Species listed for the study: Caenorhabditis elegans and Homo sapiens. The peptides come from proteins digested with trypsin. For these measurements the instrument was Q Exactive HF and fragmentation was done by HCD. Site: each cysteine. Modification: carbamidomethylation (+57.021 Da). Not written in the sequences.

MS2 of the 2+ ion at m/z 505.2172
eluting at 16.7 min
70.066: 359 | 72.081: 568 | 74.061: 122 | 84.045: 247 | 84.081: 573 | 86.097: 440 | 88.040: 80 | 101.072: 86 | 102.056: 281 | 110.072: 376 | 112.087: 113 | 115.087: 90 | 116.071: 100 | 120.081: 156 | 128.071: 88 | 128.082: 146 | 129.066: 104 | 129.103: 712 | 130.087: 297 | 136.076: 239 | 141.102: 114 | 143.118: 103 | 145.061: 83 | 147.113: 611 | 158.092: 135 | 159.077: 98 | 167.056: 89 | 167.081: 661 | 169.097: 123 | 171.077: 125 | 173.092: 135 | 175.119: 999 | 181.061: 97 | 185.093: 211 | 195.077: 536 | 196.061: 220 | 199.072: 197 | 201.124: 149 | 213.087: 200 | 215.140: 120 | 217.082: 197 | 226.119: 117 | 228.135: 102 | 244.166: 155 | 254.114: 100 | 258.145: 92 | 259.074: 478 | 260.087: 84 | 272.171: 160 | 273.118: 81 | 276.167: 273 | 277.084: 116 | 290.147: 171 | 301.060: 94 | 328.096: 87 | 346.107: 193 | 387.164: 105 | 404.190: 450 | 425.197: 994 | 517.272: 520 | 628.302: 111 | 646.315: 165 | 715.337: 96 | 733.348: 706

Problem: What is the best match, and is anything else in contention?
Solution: EM(ox)SELNDR
ID confidence: 99%

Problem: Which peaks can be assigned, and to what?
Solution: 175.119 y1 | 733.348 y6 | 517.272 y4 | 259.074 b2-18 | 404.190 y3 | 86.097 imm(L/I) | 102.056 a1 | 84.045 imm(E-18) | 213.087 b2-64 | 346.107 b3-18 | 290.147 y2 | 646.315 y5 | 158.092 y1-17 | 277.084 b2 | 112.087 imm(R-17) | 628.302 y5-18 | 387.164 y3-17 | 715.337 y6-18 | 273.118 y2-17 | 88.040 imm(D)